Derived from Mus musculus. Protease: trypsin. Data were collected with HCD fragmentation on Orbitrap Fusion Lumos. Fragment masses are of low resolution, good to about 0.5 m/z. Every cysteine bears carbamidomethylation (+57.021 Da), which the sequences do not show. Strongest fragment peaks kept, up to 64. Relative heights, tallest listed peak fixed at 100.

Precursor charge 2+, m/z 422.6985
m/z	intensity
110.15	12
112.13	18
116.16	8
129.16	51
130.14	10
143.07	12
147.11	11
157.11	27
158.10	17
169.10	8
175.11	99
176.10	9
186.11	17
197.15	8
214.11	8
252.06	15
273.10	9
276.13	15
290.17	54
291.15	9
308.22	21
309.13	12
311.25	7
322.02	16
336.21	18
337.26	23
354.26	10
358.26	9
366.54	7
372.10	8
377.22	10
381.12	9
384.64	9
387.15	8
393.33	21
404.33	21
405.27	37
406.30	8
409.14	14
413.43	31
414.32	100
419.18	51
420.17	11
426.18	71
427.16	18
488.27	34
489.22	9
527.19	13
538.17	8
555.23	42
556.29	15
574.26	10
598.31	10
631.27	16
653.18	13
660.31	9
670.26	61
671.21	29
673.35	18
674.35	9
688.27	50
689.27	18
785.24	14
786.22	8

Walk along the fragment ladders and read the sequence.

Neutral precursor mass: 843.382 Da, from m/z 422.6985 at charge 2+.

y ions, from the C-terminus, starting at water plus a proton (19.018):
y1 175.11: +156.09 = R
y2 290.17: +115.06 = D
y3 419.18: +129.01 = E
y5 631.27: +212.09 = maybe D + P, or L/I + V; order not shown
y6 688.27: +57.00 = G
What remains between the final y ion and the whole peptide (MH+)? 156.12 = R

b ladder from the N-terminus, baseline proton = 1.007:
b2 214.11: +213.10 = maybe G + R, or N + V; order not shown
b3 311.25: +97.14 = P
b4 426.18: +114.93 = D
b5 555.23: +129.05 = E
b6 670.26: +115.03 = D
The whole peptide (MH+ - H2O) lies 156.12 above the last b ion, matching R

Matched peptide: RGPDEDR. Calculated mass: 843.383 Da.

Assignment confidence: 99%
Fragment ions: a1+ 129.16; y1-H2O+ 157.11; y1+ 175.11; a2+ 186.11; b2-NH3+ 197.15; b2+ 214.11; y2-NH3+ 273.10; y2+ 290.17; b3+ 311.25; b4-NH3+ 409.14; parent-H2O++ 413.43; y3+ 419.18; y3+ isotope 420.17; b4+ 426.18; b4+ isotope 427.16; b5-NH3+ 538.17; b5+ 555.23; b5+ isotope 556.29; y5+ 631.27; b6+ 670.26; y6+ 688.27; y6+ isotope 689.27